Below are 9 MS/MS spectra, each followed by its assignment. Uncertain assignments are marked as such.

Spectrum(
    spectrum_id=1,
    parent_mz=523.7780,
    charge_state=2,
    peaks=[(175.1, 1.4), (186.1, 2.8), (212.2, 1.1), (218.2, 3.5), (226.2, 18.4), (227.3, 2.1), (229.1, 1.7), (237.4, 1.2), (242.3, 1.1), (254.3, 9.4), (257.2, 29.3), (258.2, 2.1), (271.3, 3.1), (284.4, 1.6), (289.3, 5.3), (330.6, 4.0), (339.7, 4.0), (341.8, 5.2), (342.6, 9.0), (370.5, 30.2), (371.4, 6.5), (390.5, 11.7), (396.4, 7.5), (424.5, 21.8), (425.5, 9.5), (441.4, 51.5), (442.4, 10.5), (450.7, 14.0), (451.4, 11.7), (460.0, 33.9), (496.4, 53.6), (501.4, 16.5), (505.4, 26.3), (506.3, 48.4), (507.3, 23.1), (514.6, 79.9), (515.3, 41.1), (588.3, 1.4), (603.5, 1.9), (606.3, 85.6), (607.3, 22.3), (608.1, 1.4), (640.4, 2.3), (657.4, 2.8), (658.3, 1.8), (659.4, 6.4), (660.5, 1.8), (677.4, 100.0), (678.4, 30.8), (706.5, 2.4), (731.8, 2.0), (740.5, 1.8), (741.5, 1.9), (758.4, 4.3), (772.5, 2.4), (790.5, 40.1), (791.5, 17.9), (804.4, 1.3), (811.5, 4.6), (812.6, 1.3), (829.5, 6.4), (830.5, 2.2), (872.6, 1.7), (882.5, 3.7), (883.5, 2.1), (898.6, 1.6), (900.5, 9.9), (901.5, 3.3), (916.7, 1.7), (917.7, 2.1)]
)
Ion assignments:
- 218.2: y2 +AK
- 289.3: y3 +A
- 390.5: y4 +T
- 606.3: y6 +SE
- 677.4: y7 +A
- 790.5: y8 +L
- 460.0: y9++ +Q
- 257.2: b3 +AGQ
- 370.5: b4 +L
- 441.4: b5 +A
- 657.4: b7 +SE
- 758.4: b8 +T
- 829.5: b9 +A
- 900.5: b10 +A
- 271.3: y3-H2O
- 501.4: y5-H2O
- 659.4: y7-H2O
- 772.5: y8-H2O
- 640.4: b7-NH3
- 811.5: b9-H2O
- 882.5: b10-H2O
- 514.6: parent-H2O++
- 371.4: b4 M+1
- 442.4: b5 M+1
- 607.3: y6 M+1
- 678.4: y7 M+1
- 791.5: y8 M+1
- 830.5: b9 M+1
Peptide: AGQLASETAAK (confidence 0.99)
Mods: none
Elemental formula: C43H75N13O17
Calculated monoisotopic mass: 1045.5404 Da
Precursor error: +1.0 ppm
Protein's organism: Synechocystis sp.
Order taken from the database: A1-G2, S6-E7

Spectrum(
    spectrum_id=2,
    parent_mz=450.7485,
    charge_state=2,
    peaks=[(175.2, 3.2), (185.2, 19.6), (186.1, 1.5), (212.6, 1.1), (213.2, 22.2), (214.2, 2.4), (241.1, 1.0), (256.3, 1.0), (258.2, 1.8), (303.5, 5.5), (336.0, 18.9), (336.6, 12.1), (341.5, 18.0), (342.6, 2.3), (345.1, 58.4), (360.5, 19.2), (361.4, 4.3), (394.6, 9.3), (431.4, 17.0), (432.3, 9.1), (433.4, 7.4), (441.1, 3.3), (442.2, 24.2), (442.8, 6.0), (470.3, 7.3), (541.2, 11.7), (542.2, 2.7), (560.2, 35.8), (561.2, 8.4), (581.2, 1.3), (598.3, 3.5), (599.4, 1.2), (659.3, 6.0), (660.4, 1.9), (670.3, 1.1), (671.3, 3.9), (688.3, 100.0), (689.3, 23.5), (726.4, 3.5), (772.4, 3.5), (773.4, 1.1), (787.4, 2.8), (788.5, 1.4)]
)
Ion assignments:
- 175.2: y1 +R
- 360.5: y3 +GQ
- 431.4: y4 +A
- 560.2: y5 +E
- 688.3: y6 +Q
- 345.1: y6++
- 787.4: y7 +V
- 394.6: y7++
- 213.2: b2 +IV
- 341.5: b3 +Q
- 470.3: b4 +E
- 541.2: b5 +A
- 598.3: b6 +G
- 726.4: b7 +Q
- 671.3: y6-NH3
- 336.0: y6-H2O++
- 185.2: a2
- 361.4: y3 M+1
- 561.2: y5 M+1
- 599.4: b6 M+1
- 689.3: y6 M+1
- 788.5: y7 M+1
Peptide: IVQEAGQR (confidence 0.99)
Mods: none
Elemental formula: C37H65N13O13
Calculated monoisotopic mass: 899.4825 Da
Precursor error: -0.0 ppm
Protein's organism: Synechocystis sp.
Order taken from the database: none

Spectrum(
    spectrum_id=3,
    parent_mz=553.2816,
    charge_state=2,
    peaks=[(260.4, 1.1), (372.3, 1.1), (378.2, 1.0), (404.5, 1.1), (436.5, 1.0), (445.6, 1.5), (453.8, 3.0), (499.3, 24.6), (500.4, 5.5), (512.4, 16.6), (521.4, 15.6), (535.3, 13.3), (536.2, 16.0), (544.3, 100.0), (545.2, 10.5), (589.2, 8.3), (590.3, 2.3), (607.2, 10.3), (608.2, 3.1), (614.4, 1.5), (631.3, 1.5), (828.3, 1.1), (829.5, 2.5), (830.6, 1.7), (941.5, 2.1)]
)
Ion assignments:
- 499.3: y5
- 829.5: y8 +SKD
- 607.2: b5
- 589.2: b5-H2O
- 941.5: b9-H2O
- 544.3: parent-H2O++
- 500.4: y5 M+1
- 608.2: b5 M+1
- 830.6: y8 M+1
Peptide: EM[Oxidation]SKDPAALK (confidence 0.90)
Mods: oxidation on M2
Elemental formula: C46H80N12O17S
Calculated monoisotopic mass: 1104.5485 Da
Precursor error: +0.1 ppm
Protein's organism: Synechocystis sp.
Order taken from the database: E1-M2, S3-D5, P6-K10

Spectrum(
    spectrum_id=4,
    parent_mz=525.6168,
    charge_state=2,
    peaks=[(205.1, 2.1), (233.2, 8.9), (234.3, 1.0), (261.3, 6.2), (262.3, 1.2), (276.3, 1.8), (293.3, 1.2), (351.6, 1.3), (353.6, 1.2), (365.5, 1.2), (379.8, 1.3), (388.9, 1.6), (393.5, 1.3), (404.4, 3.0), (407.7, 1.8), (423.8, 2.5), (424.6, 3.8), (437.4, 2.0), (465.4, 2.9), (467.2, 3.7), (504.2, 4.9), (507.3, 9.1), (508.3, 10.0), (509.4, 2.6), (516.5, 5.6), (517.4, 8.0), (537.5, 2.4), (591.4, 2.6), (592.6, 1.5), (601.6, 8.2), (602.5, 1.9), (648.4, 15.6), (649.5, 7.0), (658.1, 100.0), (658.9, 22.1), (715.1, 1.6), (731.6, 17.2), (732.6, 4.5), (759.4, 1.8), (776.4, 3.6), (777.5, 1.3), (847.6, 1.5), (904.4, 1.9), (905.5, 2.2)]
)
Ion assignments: no ion series assigned
Peptide: unassigned

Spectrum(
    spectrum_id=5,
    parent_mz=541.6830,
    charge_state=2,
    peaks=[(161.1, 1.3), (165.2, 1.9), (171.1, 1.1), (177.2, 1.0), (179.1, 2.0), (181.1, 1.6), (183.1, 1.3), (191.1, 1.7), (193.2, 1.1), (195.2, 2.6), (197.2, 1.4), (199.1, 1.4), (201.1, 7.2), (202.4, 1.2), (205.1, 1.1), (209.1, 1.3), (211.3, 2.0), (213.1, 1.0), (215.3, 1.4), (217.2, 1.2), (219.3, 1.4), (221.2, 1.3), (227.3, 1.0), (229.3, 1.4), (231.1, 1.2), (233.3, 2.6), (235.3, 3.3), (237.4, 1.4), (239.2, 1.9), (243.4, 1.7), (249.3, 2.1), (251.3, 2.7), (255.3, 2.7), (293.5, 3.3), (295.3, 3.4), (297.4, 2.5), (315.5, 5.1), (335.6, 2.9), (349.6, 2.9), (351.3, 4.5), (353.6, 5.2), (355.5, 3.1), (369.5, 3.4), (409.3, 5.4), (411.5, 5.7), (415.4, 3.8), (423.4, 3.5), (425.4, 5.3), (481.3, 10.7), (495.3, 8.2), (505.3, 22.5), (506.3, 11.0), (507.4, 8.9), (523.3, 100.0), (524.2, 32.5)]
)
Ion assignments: no ion series assigned
Peptide: not identified

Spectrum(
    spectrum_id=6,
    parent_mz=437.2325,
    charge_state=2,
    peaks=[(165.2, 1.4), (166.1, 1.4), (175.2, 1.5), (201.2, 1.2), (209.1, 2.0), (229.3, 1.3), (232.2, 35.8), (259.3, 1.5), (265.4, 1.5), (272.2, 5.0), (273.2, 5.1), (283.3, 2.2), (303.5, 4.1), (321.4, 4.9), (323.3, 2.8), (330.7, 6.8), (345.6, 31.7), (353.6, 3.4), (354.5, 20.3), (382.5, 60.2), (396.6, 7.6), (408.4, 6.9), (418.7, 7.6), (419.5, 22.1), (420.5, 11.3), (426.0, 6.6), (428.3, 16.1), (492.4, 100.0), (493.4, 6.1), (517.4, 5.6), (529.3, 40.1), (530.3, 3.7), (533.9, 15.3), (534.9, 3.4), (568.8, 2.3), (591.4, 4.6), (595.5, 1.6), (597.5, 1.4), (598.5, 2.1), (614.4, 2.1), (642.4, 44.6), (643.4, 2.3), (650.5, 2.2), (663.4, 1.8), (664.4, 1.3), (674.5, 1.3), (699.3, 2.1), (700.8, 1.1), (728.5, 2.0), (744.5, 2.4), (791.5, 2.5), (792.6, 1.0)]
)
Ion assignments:
- 175.2: y1 +R
- 232.2: y2 +G
- 492.4: y4 +FL
- 591.4: y5 +V
- 529.3: b6
- 642.4: b7 +L
- 699.3: b8 +G
- 744.5: y8-H2O
- 209.1: b3-NH3
- 614.4: a7
- 428.3: parent-H2O++
- 493.4: y4 M+1
- 530.3: b6 M+1
- 643.4: b7 M+1
Peptide: [Gln->pyro-Glu]-QGGGVFLGR (confidence 0.98)
Mods: cyclisation to pyroglutamate on the N-terminus
Elemental formula: C39H60N12O11
Calculated monoisotopic mass: 872.4505 Da
Precursor error: -0.0 ppm
Protein's organism: Synechocystis sp.
Order taken from the database: Q1-G4

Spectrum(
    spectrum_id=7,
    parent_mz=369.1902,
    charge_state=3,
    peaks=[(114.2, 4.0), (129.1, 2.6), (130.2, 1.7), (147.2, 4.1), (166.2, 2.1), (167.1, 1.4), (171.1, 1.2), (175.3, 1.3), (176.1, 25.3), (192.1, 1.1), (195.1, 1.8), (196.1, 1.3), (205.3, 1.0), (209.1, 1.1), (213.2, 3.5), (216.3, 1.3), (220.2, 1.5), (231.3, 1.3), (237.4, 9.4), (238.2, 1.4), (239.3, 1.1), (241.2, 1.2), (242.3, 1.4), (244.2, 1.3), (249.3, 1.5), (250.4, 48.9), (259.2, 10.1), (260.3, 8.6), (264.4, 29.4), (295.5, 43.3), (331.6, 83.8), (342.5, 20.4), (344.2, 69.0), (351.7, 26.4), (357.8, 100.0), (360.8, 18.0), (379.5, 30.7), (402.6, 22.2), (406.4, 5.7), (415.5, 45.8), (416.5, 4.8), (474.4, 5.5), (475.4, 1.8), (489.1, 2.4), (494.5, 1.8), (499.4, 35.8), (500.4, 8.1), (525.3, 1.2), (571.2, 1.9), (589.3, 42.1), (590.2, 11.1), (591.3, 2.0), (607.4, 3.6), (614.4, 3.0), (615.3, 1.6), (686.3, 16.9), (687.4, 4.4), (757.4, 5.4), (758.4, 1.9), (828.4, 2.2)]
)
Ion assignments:
- 147.2: y1 +K
- 331.6: y3 +AL
- 402.6: y4 +A
- 499.4: y5 +P
- 250.4: y5++
- 614.4: y6 +D
- 415.5: y8++ +SK
- 489.1: y9++ +M[Oxidation]
- 607.4: b5
- 406.4: y8-H2O++
- 259.2: b2-H2O
- 474.4: b4-H2O
- 295.5: b5-H2O++
- 686.3: b6-H2O
- 757.4: b7-H2O
- 379.5: b7-H2O++
- 475.4: b4-H2O M+1
- 500.4: y5 M+1
- 687.4: b6-H2O M+1
- 758.4: b7-H2O M+1
Peptide: EM[Oxidation]SKDPAALK (confidence 0.99)
Mods: oxidation on M2
Elemental formula: C46H80N12O17S
Calculated monoisotopic mass: 1104.5485 Da
Precursor error: +0.2 ppm
Protein's organism: Synechocystis sp.
Order taken from the database: S3-K4, A8-L9

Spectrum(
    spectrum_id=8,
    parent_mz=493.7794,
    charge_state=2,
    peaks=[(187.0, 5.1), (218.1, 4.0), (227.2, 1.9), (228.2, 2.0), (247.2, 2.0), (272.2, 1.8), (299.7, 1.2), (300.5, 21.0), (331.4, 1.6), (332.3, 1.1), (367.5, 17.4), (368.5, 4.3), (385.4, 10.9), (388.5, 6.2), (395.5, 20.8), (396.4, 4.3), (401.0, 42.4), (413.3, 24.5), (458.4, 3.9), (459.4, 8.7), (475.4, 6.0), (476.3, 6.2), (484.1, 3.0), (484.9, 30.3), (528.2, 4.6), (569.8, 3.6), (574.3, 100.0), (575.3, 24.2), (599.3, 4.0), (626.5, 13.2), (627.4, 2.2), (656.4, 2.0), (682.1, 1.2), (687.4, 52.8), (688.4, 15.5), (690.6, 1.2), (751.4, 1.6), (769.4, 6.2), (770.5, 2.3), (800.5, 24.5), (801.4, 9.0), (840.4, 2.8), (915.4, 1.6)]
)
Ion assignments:
- 218.1: y2 +AK
- 459.4: y5 +AGI
- 574.3: y6 +D
- 687.4: y7 +I
- 800.5: y8 +L
- 401.0: y8++
- 458.4: y9++ +D
- 187.0: b2 +AD
- 413.3: b4 +LI
- 528.2: b5 +D
- 599.3: b6 +A
- 656.4: b7 +G
- 769.4: b8 +I
- 840.4: b9 +A
- 751.4: b8-H2O
- 484.9: parent-H2O++
- 575.3: y6 M+1
- 688.4: y7 M+1
- 770.5: b8 M+1
- 801.4: y8 M+1
Peptide: ADLIDAGIAK (confidence 0.99)
Mods: none
Elemental formula: C43H75N11O15
Calculated monoisotopic mass: 985.5444 Da
Precursor error: -0.2 ppm
Protein's organism: Synechocystis sp.
Order taken from the database: none

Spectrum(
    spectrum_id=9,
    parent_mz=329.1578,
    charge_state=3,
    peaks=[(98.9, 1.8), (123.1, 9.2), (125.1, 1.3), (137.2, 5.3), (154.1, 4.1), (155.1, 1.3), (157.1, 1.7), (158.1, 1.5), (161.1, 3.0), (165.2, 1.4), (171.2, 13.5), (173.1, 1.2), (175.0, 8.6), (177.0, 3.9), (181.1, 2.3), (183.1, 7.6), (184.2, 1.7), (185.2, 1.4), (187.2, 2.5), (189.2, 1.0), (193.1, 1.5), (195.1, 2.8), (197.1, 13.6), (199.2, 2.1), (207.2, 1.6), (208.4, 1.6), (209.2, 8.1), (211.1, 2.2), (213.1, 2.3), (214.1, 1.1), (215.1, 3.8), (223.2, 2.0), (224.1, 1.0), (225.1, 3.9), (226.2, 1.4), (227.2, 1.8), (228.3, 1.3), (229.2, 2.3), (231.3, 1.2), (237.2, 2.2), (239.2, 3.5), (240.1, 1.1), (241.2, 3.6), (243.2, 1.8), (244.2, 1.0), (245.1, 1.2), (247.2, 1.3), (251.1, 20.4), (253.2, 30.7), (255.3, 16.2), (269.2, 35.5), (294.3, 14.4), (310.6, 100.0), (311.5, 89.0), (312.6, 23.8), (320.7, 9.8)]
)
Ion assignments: no ion series assigned
Peptide: unassigned

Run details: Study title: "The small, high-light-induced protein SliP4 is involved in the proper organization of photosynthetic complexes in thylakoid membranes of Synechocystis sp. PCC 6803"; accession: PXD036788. Taxonomy: Synechocystis sp. PCC 6803. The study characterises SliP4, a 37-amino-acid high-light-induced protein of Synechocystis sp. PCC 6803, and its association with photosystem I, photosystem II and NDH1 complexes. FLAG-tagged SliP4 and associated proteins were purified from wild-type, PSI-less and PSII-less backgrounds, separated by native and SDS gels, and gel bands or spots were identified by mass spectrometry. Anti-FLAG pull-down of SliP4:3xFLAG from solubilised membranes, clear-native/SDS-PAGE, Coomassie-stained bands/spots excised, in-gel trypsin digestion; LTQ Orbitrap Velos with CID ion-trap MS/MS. Protein cleavage by trypsin. Acquired on LTQ Orbitrap Velos. Expect fragment mass errors of up to 0.5 m/z.